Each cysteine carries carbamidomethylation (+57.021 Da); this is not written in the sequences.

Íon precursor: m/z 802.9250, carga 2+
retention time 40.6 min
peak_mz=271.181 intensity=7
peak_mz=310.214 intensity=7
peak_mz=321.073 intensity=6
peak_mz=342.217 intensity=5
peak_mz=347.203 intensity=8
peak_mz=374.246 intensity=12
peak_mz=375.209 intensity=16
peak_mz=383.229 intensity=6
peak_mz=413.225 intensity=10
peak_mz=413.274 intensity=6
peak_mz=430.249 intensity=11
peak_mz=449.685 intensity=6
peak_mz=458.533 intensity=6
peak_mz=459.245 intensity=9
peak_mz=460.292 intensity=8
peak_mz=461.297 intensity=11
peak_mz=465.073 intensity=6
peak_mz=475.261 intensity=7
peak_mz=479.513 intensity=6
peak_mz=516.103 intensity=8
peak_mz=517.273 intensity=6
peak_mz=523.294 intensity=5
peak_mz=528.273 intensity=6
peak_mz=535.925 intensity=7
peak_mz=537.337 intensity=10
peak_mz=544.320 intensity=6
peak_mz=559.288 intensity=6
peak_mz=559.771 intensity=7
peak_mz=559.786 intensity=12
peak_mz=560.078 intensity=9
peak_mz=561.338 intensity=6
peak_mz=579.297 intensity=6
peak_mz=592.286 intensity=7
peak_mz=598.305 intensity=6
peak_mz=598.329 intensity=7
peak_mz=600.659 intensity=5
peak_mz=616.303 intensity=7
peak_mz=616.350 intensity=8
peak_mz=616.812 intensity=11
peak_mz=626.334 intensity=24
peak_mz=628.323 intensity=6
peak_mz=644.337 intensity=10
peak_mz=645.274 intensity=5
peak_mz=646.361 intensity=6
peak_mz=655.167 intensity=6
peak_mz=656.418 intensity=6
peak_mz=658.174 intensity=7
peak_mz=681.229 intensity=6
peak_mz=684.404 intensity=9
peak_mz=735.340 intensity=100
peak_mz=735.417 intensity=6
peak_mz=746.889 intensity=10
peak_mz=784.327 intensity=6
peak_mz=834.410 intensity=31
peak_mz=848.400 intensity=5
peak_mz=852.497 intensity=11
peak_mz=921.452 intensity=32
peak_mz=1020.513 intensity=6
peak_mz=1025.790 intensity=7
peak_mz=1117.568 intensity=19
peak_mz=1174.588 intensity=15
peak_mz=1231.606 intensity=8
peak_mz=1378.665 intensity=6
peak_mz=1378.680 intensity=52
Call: LIFGGPVSVPQYDGR
Conf.: firm
Mods: none; Formula: C74H113N19O21; Calculated mass: 1603.8358 Da; Precursor mass error: -0.2 ppm; Bond coverage: 8 of 14; Taxon: Brucella abortus; Precursor neutral mass: 1603.835 Da
Fragment assignments:
  735.34 y6
  834.41 y7
  921.45 y8
  1020.51 y9
  1117.57 y10
  559.29 y10(2+)
  1174.59 y11
  1231.61 y12
  616.30 y12(2+)
  1378.68 y13
  374.25 b3
  684.40 b7
  852.50 b9-18
  656.42 a7
  383.23 int PVSV

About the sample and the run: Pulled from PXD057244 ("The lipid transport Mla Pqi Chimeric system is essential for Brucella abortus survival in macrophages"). The sample derives from Brucella abortus. Sample details: material: cell lysate; extract: Strep-tag affinity pull-down of MpcA (MagStrep XT beads). Proteolysis: trypsin. Acquired on timsTOF Pro.